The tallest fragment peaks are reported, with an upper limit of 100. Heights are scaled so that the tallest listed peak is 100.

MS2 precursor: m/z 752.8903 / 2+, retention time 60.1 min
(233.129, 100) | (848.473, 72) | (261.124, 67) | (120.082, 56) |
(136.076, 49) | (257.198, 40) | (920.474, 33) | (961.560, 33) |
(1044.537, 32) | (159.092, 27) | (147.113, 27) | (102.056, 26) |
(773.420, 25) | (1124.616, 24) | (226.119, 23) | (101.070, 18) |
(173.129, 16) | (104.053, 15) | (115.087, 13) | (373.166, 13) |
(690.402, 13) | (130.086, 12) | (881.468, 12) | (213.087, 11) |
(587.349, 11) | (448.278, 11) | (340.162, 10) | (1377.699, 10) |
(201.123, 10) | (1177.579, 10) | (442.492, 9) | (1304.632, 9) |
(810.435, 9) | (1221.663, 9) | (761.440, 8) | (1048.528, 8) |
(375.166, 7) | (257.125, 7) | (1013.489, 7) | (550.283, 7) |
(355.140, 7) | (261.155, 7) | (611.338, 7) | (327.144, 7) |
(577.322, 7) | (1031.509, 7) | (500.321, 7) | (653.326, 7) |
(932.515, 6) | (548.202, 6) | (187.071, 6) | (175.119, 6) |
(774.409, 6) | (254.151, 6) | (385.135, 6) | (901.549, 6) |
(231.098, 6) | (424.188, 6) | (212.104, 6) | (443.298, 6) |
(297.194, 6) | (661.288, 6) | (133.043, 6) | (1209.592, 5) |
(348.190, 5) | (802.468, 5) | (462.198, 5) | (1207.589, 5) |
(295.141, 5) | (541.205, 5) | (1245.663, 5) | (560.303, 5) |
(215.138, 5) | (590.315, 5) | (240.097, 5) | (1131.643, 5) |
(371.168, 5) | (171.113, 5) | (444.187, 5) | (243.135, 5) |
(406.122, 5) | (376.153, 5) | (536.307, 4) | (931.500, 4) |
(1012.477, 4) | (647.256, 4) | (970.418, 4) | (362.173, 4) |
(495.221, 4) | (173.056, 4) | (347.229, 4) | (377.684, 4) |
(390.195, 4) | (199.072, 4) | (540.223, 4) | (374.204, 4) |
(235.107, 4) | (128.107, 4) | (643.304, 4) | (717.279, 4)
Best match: VTPYYAFISAASSK (0.99)
Formula: C71H105N15O21; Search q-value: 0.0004; Source protein: FecR domain-containing protein (FUT82_09700, A0A0B7GVK9); Neutral mass: 1503.766 Da
Annotation: 147.113 is y1, 550.283 is y6, 810.435 is y8, 881.468 is y9, 1044.537 is y10, 1207.589 is y11, 201.123 is b2, 130.086 is y1-NH3, 374.204 is y4-H2O, 173.129 is a2, 348.190 is int. FIS, 362.173 is int. TPY, 424.188 is int. PYY, 495.221 is int. PYYA, 120.082 is imm. F, 136.076 is imm. Y
Likely also present: QGWEGLTESPQNC[Carbamidomethyl]FSIEQFGESGPAKK (4+), giving 443.298 is y4, 500.321 is y5, 587.349 is y6, 773.420 is y8, 1177.579 is y11, 1377.699 is y13

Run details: Conditions of this sample: material: cell pellet. Enzyme: trypsin. The measurements were made on Q Exactive.